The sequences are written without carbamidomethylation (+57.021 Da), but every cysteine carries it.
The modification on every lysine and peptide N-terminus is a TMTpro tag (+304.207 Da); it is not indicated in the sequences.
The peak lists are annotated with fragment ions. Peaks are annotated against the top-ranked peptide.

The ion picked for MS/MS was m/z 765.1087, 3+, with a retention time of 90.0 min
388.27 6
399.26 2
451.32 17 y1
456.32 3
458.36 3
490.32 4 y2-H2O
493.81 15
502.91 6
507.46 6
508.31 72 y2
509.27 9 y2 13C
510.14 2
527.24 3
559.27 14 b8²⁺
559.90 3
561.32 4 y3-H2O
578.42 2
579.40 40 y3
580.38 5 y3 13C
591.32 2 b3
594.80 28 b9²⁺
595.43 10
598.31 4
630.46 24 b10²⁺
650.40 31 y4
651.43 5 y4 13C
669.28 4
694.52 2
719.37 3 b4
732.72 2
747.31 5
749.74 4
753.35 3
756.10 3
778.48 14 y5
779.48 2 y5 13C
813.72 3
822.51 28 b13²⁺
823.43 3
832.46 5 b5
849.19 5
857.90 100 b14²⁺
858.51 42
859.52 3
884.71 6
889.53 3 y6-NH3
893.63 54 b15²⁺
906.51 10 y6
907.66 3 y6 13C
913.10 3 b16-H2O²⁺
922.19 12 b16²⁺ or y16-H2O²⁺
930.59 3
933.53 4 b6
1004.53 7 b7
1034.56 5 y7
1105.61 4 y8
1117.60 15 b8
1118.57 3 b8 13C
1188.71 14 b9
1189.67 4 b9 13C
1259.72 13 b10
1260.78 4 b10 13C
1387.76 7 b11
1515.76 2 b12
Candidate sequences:
* QSAQLTALAAQQQAAGK [99%]
Modifications: only the fixed ones
Calculated mass: 2292.3047 Da
Precursor mass error: -0.2 ppm
Backbone bonds with an ion: 14 of 16
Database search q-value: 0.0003
Protein's organism: Homo sapiens
Observed mass: 2292.304 Da
Order taken from the database: Q1-A3

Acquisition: Sample species: Homo sapiens. Biotin-labelled proteins captured on streptavidin magnetic beads, eluted by boiling, digested, TMT labelled, peptides fractionated; LC-MS/MS on Q Exactive Orbitrap. Conditions of this sample: strain: HEK293; material: streptavidin pulldown of cell lysate; extract: biotinylated proteins (BASU proximity labelling, streptavidin enrichment); mixed conditions: ZIKV sfRNA-BoxB or control RNA motif, Zika virus or mock infection. Digestion: trypsin. Instrument: Q Exactive HF, CID. Fragments were measured at unit resolution, so match them within 0.5 m/z.